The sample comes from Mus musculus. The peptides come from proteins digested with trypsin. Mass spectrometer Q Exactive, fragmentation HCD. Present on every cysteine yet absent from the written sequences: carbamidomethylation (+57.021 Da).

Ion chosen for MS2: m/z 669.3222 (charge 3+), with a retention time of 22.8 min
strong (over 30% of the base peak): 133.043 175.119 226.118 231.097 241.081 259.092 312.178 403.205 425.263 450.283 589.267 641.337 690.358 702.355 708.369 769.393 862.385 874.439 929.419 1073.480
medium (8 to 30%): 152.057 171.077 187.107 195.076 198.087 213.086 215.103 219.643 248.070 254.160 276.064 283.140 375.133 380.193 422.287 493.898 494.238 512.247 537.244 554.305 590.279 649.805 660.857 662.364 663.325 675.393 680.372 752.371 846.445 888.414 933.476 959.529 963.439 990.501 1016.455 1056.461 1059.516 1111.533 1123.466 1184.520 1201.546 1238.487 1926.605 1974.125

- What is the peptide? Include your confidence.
  EEPRPVPQGSCQSELHR
Confidence in the match: confident, 99%

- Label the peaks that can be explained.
  133.043 [imm. C(cam)] | 175.119 [y1] | 226.118 [internal PQ] | 231.097 [a2] | 241.081 [b2-H2O] | 248.070 [internal SC] | 254.160 [internal PR] | 259.092 [b2] | 283.140 [internal PQG] | 312.178 [y2] | 380.193 [internal ELH] | 425.263 [y3] | 450.283 [internal PRPV] | 494.238 [b4-H2O] | 512.247 [b4] | 537.244 [y9^2+] | 554.305 [y4] | 641.337 [y5] | 649.805 [y11^2+] | 663.325 [parent-H2O^3+] | 675.393 [internal PRPVPQ] | 680.372 [a6] | 690.358 [b6-H2O] | 708.369 [b6] | 752.371 [y6-NH3] | 769.393 [y6] | 874.439 [y15^2+] | 929.419 [y7] | 933.476 [b8] | 990.501 [b9] | 1016.455 [y8] | 1056.461 [y9-NH3] | 1059.516 [b10-H2O] | 1073.480 [y9] | 1184.520 [y10-NH3] | 1201.546 [y10]

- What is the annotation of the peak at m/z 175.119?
  m/z 175.119 is assigned as y1, that is, the last residue (R), charge 1+.

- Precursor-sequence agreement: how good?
  The m/z calculates to 669.3218, so the error is +0.6 ppm.

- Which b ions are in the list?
  b2, b4, b6, b8 and b9.